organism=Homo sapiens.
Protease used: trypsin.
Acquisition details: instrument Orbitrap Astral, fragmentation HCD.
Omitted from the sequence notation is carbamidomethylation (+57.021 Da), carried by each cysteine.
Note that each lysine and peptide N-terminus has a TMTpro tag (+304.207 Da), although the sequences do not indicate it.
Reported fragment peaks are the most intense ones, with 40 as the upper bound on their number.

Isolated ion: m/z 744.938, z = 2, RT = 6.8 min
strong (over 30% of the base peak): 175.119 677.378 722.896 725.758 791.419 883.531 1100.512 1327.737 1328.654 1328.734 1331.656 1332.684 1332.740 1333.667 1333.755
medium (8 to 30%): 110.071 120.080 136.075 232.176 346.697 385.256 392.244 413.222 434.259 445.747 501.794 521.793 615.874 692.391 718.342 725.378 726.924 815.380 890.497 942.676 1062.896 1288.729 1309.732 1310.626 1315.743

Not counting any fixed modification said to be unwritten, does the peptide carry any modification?
No, nothing to report.

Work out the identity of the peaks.
y1 = 175.119 | y3 = 385.256 | y8 = 883.531 | b1 = 392.244 | b4 = 677.378 | b5 = 791.419 | b6 = 890.497

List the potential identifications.
SVDANVLTPIR [99%]

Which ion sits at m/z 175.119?
m/z 175.119 is labelled y1, which refers to the last residue (R), charge 1+.

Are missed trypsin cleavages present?
Zero missed sites.

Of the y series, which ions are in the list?
y1, y3 and y8.

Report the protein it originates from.
Podocan (PODN, Q7Z5L7), residues 323 to 333.